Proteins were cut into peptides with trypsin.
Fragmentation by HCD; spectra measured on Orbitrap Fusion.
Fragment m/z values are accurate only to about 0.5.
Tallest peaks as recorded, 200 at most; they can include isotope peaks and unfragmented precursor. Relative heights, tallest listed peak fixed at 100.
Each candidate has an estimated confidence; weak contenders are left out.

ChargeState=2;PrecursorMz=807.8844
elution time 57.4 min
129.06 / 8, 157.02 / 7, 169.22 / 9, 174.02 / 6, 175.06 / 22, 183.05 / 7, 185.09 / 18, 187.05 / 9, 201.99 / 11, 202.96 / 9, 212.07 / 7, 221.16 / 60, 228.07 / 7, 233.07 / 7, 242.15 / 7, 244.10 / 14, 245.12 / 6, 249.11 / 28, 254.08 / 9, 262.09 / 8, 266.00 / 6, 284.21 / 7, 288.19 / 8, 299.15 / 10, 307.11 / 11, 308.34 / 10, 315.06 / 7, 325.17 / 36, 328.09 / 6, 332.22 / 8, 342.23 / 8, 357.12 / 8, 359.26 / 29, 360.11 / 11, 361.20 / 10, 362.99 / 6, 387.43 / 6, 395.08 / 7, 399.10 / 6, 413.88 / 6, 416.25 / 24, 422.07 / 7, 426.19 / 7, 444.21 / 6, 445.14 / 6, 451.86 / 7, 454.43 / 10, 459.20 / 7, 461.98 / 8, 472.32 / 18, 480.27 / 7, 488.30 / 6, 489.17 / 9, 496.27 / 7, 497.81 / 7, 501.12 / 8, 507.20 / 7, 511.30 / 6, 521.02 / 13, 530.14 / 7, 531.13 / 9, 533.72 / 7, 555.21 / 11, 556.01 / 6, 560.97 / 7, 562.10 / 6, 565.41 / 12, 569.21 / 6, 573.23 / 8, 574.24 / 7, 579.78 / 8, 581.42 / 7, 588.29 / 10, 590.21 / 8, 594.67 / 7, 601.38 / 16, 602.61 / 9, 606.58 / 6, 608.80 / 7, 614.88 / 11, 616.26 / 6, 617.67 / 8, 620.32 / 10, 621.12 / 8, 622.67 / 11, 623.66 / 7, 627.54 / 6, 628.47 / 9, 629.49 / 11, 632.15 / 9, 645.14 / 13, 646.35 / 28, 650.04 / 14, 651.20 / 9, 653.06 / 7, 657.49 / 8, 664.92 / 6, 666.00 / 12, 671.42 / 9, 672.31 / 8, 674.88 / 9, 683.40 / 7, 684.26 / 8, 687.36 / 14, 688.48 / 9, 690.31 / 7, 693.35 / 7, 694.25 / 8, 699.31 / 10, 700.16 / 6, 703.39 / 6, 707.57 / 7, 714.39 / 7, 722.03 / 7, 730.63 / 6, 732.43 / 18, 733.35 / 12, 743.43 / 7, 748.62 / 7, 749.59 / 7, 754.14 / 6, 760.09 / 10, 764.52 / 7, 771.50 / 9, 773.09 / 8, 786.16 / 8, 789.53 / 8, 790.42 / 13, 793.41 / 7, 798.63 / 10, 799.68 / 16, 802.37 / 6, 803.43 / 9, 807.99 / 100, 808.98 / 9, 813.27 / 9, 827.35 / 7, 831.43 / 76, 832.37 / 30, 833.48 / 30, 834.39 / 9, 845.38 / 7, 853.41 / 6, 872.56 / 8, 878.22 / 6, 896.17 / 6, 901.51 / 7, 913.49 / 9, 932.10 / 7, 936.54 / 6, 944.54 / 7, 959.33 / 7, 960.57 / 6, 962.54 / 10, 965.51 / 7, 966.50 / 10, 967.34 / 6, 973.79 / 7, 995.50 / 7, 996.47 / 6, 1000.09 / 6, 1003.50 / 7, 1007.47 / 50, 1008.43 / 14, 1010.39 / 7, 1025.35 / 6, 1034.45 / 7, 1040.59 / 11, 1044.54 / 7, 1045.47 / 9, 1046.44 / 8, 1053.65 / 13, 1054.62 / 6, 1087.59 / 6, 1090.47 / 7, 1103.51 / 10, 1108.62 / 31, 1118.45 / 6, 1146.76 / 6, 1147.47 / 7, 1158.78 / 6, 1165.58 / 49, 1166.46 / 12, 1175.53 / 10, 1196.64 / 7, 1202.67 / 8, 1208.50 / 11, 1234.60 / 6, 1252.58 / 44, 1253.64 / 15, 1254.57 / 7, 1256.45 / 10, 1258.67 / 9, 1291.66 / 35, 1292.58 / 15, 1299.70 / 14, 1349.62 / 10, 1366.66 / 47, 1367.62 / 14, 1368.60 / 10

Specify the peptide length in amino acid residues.
The peptide has 14 residues.

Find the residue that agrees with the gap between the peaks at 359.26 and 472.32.
A gap of 113.06 fits leucine or isoleucine (L/I), residue mass 113.08.

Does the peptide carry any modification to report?
Yes, the peptide bears propionamide on C7.

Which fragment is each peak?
{"175.06": "y1 +R", "288.19": "y2 +L", "359.26": "y3 +A", "472.32": "y4 +I", "601.38": "y5 +E", "732.43": "y6 +M", "833.48": "y7 +T", "1007.47": "y8 +C[+71.0371]", "1108.62": "y9 +T", "1165.58": "y10 +G", "1252.58": "y11 +S", "1366.66": "y12 +N", "249.11": "b2 +TF", "507.20": "b5 +NSG", "1256.45": "b11", "342.23": "y3-NH3", "714.39": "y6-H2O", "221.16": "a2", "834.39": "y7 13C", "1008.43": "y8 13C", "1166.46": "y10 13C", "1253.64": "y11 13C", "1367.62": "y12 13C"}

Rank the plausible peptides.
TFNSGTC[+71.0371]TMEIALR 90%